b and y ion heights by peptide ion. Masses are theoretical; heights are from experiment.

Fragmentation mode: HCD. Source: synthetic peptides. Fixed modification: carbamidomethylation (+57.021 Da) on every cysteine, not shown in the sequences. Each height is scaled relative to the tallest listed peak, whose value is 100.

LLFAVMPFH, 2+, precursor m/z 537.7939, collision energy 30
* 156.077  26 y1
* 227.175  50 b2
* 374.244  14 b3
* 400.198  100 y3
* 531.238  31 y4
* 630.307  33 y5
* 701.344  36 y6
* 848.412  58 y7

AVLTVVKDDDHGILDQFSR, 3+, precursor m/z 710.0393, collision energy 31
* 171.113  100 b2
* 175.119  26 y1
* 262.151  7 y2
* 284.197  27 b3
* 385.245  24 b4
* 409.219  10 y3
* 484.313  9 b5
* 536.780  20 y9^2
* 537.278  80 y4
* 594.294  13 y10^2
* 597.312  12 b11^2
* 625.822  26 b12^2
* 651.807  10 y11^2
* 652.305  46 y5
* 682.364  12 b13^2
* 709.321  29 y12^2
* 738.906  2 b14^2
* 765.389  73 y6
* 773.368  74 y13^2
* 796.420  4 b15^2
* 822.902  95 y14^2
* 872.437  56 y15^2
* 878.473  25 y7
* 922.961  72 y16^2
* 935.495  74 y8
* 941.530  5 b9
* 979.503  71 y17^2
* 1056.557  13 b10
* 1072.553  34 y9
* 1187.580  10 y10
* 1193.616  7 b11
* 1302.607  9 y11
* 1417.634  15 y12
* 1545.729  8 y13
* 1644.798  2 y14

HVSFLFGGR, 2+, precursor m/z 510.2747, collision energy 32
* 175.119  8 y1
* 237.135  44 b2
* 289.162  2 y3
* 324.167  2 b3
* 436.230  5 y4
* 471.235  1 b4
* 549.314  6 y5
* 584.319  1 b5
* 696.383  9 y6
* 783.415  100 y7
* 882.483  30 y8

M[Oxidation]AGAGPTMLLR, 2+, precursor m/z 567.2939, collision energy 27
* 175.119  11 y1
* 219.080  68 b2
* 276.101  31 b3
* 288.203  10 y2
* 347.138  25 b4
* 365.718  9 y6^2
* 394.228  4 y7^2
* 401.287  10 y3
* 404.160  13 b5
* 458.258  5 y9^2
* 532.328  5 y4
* 633.375  2 y5
* 730.428  45 y6
* 787.449  92 y7
* 846.385  2 b9
* 858.487  34 y8
* 915.508  100 y9
* 959.469  2 b10
* 986.545  18 y10

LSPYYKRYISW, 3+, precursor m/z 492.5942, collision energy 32
* 201.123  35 b2
* 205.097  31 y1
* 292.129  37 y2
* 405.213  2 y3
* 426.740  2 y6^2
* 508.272  12 y7^2
* 536.285  28 b8^2
* 589.803  33 y8^2
* 638.330  100 y9^2
* 681.846  38 y10^2
* 724.378  25 y5
* 852.473  27 y6
* 1015.536  62 y7
* 1071.562  6 b8
* 1178.599  26 y8

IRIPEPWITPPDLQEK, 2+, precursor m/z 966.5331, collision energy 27
* 147.113  9 y1
* 270.192  6 b2
* 276.155  12 y2
* 383.277  10 b3
* 404.214  8 y3
* 517.298  36 y4
* 609.372  33 b5
* 729.378  7 y6
* 775.398  3 y13^2
* 826.430  100 y7
* 828.959  7 b14^2
* 892.504  8 b7
* 893.480  13 b15^2
* 927.478  37 y8
* 1005.588  46 b8
* 1040.562  5 y9
* 1106.636  91 b9
* 1203.688  3 b10
* 1323.694  22 y11
* 1415.768  38 b12
* 1528.852  13 b13
* 1549.790  9 y13
* 1656.911  14 b14
* 1662.874  2 y14
* 1785.953  4 b15

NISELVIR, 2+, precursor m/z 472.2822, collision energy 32
* 175.119  7 y1
* 228.134  9 b2
* 288.203  3 y2
* 315.166  1 b3
* 387.271  5 y3
* 500.355  12 y4
* 629.398  11 y5
* 716.430  100 y6
* 829.514  2 y7